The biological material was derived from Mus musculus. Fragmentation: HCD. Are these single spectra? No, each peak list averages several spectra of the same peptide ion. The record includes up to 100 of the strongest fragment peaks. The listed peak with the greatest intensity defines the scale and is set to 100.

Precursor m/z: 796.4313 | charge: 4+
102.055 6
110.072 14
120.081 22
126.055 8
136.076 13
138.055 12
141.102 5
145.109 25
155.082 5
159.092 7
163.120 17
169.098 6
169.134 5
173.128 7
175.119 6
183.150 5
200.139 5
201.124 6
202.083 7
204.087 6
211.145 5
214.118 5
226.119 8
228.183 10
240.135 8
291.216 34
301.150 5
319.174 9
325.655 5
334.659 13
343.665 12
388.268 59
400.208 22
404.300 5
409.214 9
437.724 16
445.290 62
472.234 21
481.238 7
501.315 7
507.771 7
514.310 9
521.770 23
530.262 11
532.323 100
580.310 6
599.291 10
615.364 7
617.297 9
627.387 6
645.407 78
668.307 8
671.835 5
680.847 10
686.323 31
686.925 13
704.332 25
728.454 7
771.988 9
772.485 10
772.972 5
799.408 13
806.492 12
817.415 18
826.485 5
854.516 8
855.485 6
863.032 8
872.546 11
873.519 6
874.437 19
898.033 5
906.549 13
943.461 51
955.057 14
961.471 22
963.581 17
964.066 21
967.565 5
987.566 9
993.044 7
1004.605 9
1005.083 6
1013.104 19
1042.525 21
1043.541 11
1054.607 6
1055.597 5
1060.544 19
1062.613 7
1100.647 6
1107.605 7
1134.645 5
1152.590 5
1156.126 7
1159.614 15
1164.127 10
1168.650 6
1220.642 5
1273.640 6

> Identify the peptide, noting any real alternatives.
#1 [+144.1021]-SSPNSSLGSVVNSLS[+79.9663]GLK[+144.1021]LDNILSGPK[+144.1021] - fairly high

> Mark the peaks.
y1: 291.216
y2: 388.268
y3: 445.290
y4: 532.323
y5: 645.407
y7: 872.546
y8: 987.566
y9: 1100.647
y10²⁺: 686.925
y12²⁺: 771.988
y13²⁺: 855.485
b2: 319.174
b4: 530.262
b5: 617.297
b6: 704.332
b7: 817.415
b8: 874.437
b9: 961.471
b10: 1060.544
b11: 1159.614
b12: 1273.640
y4-H2O: 514.310
y5-H2O: 627.387
y7-H2O: 854.516
y13-H3PO4²⁺: 806.492
y14-H3PO4²⁺: 863.032
y15-H3PO4²⁺: 906.549
y16-H3PO4²⁺: 963.581
y17-H3PO4²⁺: 1013.104
y20-H3PO4²⁺: 1134.645
b5-H2O: 599.291
b6-H2O: 686.323
b7-H2O: 799.408
b9-H2O: 943.461
b10-H2O: 1042.525
b18-H3PO4²⁺: 993.044
b21-H3PO4²⁺: 1164.127
int. GP: 155.082
int. SL-CO: 173.128
int. SL: 201.124
int. NS: 202.083
int. VN: 214.118
int. VNS: 301.150
int. K[+144.1021]LD: 501.315
int. K[+144.1021]LDN: 615.364
intact tag: 145.109
y12²⁺ M+1: 772.485
b10-H2O M+1: 1043.541

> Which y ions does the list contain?
y1, y2, y3, y4, y5, y7, y8, y9, y10, y12 and y13.

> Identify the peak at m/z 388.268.
The peak at m/z 388.268 is assigned to y2, which represents the last 2 residues (PK), charge 1+.

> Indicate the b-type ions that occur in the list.
b2, b4, b5, b6, b7, b8, b9, b10, b11 and b12.

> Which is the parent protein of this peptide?
DENN domain-containing protein 4C (Dennd4c, A6H8H2), residues 1328 to 1354.